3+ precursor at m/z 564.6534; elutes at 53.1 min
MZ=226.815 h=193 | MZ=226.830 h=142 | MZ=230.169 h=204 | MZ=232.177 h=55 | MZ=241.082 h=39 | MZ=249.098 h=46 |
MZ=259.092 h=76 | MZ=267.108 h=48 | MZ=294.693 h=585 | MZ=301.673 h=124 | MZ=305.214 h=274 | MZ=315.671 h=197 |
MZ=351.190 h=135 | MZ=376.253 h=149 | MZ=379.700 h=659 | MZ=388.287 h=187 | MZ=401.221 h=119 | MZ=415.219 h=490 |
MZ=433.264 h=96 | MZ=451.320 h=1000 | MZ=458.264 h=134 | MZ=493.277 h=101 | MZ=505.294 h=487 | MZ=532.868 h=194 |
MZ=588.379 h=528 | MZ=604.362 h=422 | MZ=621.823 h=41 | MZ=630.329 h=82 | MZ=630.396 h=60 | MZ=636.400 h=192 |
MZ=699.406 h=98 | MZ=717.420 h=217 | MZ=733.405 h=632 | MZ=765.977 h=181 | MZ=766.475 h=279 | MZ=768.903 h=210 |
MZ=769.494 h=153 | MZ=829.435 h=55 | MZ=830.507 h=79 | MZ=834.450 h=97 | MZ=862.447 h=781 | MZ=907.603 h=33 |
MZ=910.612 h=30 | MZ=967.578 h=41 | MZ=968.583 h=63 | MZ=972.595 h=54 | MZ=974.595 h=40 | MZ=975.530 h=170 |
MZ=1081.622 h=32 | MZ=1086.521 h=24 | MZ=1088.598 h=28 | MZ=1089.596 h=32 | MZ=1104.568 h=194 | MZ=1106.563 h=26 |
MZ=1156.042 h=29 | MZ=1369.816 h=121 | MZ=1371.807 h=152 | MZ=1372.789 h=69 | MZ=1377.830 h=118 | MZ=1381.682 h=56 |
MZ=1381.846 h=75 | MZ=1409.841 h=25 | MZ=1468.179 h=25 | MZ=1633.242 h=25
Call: [+304.2071]-AEVEELEHK[+304.2071]
Est. probability: 0.99
Not ruled out: n/a
Elemental formula: C62[13C]14H124N14[15N]4O24 | Monoisotopic mass: 1690.9387 Da | Explained intensity: 53% | Bond coverage: 8 of 8 | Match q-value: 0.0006
Ion assignments:
451.320 → y1
862.447 → b5
733.405 → b4
294.693 → y2(2+)
588.379 → y2
505.294 → b2
604.362 → b3
305.214 → intact tag
717.420 → y3
1104.568 → b7
975.530 → b6
376.253 → b1
699.406 → y3-H2O
834.450 → a5
830.507 → y4
259.092 → int(EE)
267.108 → int(EH)
249.098 → int(EH-H2O)
241.082 → int(EE-H2O)
1089.596 → y6 isotope
1088.598 → y6

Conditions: The digesting enzyme was trypsin. These spectra were measured on Orbitrap Fusion Lumos.